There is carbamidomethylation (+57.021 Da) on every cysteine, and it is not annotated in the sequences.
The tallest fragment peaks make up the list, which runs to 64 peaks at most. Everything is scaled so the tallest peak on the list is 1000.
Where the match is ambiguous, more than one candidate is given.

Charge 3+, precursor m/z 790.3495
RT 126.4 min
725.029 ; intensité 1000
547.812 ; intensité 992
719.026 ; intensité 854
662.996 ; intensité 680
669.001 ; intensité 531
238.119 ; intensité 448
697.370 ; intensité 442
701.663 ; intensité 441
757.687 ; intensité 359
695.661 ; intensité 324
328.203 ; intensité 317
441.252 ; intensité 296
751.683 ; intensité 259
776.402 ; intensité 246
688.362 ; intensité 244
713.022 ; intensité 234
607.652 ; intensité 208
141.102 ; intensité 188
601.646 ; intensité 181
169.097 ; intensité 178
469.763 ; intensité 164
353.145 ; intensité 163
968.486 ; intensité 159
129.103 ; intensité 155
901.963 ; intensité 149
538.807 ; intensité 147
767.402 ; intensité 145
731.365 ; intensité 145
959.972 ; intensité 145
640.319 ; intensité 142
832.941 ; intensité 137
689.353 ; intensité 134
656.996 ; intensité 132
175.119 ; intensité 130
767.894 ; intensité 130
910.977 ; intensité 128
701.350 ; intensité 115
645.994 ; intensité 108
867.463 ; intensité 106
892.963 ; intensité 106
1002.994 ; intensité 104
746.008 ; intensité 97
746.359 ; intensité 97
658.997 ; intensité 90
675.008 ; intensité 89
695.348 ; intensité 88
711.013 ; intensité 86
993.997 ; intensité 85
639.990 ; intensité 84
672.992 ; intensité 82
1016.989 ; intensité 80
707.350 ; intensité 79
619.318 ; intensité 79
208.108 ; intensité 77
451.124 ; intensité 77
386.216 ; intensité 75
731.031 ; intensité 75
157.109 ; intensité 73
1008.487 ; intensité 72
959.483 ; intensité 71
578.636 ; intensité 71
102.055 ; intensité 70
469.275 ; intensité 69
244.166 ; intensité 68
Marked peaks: 102.06 (imm E), 141.10 (a2), 157.11 (y1-H2O), 169.10 (b2), 175.12 (y1), 238.12 (b3-H3PO4), 328.20 (y6 2+), 353.15 (b4-H3PO4), 386.22 (y4), 441.25 (y8 2+), 451.12 (b4), 538.81 (y10-H2O 2+), 547.81 (y10 2+), 688.36 (y13-H2O 2+), 697.37 (y13 2+), 757.69 (prec-H3PO4 3+), 767.89 (y15-NH3 2+), 776.40 (y15 2+), 832.94 (y16 2+), 867.46 (y17-H3PO4 2+), 910.98 (y18-H3PO4 2+), 959.97 (y18 2+), 968.49 (y19-H3PO4 2+)
Candidates, best first: {"APS[Phospho]DSS[Phospho]LGTPSDGRPELRGPGR": "70%", "APS[Phospho]DSSLGT[Phospho]PSDGRPELRGPGR": "15%", "APS[Phospho]DS[Phospho]SLGTPSDGRPELRGPGR": "10%"}
The peaks do not settle the modification site.

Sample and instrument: Source species: Homo sapiens. Sample details: health: multiple myeloma; strain: MM.1S; extract: phosphopeptide enrichment (Fe3+-IMAC). The digestion used trypsin. Instrument and fragmentation method: Q Exactive Plus, HCD.